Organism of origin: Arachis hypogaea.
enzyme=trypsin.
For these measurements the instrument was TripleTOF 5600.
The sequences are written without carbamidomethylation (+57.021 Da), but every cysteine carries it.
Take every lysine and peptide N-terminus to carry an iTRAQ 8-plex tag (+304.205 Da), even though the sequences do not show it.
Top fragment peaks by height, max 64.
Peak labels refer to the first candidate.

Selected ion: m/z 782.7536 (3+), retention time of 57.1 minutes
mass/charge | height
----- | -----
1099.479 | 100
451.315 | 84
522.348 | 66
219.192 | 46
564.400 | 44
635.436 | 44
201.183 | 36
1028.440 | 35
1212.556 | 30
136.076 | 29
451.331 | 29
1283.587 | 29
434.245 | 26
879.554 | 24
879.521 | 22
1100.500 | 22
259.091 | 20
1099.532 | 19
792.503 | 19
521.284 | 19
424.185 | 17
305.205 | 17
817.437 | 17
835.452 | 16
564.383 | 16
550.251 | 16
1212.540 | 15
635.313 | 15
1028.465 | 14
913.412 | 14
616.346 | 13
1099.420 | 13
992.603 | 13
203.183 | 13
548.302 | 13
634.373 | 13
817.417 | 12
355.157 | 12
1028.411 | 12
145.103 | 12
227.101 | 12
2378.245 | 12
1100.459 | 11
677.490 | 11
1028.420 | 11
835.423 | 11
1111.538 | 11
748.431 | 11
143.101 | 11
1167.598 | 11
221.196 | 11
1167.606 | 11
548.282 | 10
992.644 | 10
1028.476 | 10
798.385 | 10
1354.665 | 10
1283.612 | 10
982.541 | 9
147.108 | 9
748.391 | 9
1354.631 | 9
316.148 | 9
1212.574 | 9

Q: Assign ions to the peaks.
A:
* 1099.479 = b8
* 451.315 = y1
* 564.400 = y2
* 1028.440 = b7
* 136.076 = imm. Y
* 879.554 = y5
* 792.503 = y4
* 913.412 = b6
* 548.302 = b3
* 677.490 = y3
* 992.644 = y6
* 798.385 = b5
* 1283.612 = b10
* 1354.631 = b11
* 316.148 = int. LSD
* 1212.574 = b9

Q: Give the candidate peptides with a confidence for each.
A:
- AGDSYDDAIAALSDLLK: 99%

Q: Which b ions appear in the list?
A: b3, b5, b6, b7, b8, b9, b10 and b11.

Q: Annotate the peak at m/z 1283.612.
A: Assignment for m/z 1283.612: b10, i.e. the first 10 residues (AGDSYDDAIA), charge 1+.